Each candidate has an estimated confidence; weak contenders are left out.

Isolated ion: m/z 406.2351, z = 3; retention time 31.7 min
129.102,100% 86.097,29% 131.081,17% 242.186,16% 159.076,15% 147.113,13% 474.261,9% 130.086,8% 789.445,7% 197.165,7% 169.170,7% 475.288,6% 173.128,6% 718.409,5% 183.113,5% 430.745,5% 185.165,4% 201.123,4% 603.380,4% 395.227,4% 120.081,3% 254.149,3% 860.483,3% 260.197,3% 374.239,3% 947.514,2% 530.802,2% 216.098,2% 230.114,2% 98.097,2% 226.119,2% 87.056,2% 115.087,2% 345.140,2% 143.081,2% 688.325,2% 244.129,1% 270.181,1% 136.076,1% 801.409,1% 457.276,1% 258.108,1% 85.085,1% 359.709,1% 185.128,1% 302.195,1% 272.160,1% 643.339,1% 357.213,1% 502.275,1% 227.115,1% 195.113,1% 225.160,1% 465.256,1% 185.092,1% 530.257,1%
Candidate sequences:
#1 (cam)-VLSAADKTNIK (confidence 90%)
Modified residues: carbamidomethylation on the N-terminus; Elemental formula: C52H93N15O18; Calculated monoisotopic mass: 1215.6823 Da; Intensity explained: 88%; Bonds covered: 10 of 10; Measured neutral mass: 1215.683 Da
Fragment annotation:
147.113,y1
260.197,y2
374.239,y3
475.288,y4
603.380,y5
302.195,y5^2+
718.409,y6
359.709,y6^2+
789.445,y7
395.227,y7^2+
860.483,y8
430.745,y8^2+
947.514,y9
474.261,y9^2+
530.802,y10^2+
270.181,b2
357.213,b3
130.086,y1-17
457.276,y4-18
465.256,y9-18^2+
129.102,a1
242.186,a2
115.087,int(AA-28)
131.081,int(SA-28)
143.081,int(AA)
159.076,int(SA)
173.128,int(LS-28)
183.113,int(LS-18)
201.123,int(LS)
216.098,int(TN)
230.114,int(SAA)
244.129,int(DK)
254.149,int(LSA-18)
258.108,int(AAD)
272.160,int(LSA)
345.140,int(SAAD)
86.097,imm(L/I)
87.056,imm(N)

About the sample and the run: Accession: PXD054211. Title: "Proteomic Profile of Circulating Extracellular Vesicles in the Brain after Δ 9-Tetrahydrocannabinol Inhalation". Organism: Rattus norvegicus. Conditions of this sample: strain: Wistar; material: cerebrospinal fluid extracellular vesicles; extract: size-exclusion EV isolation, RIPA lysis, tryptic digest. Enzyme: trypsin. Mass spectrometer used: Q Exactive HF-X.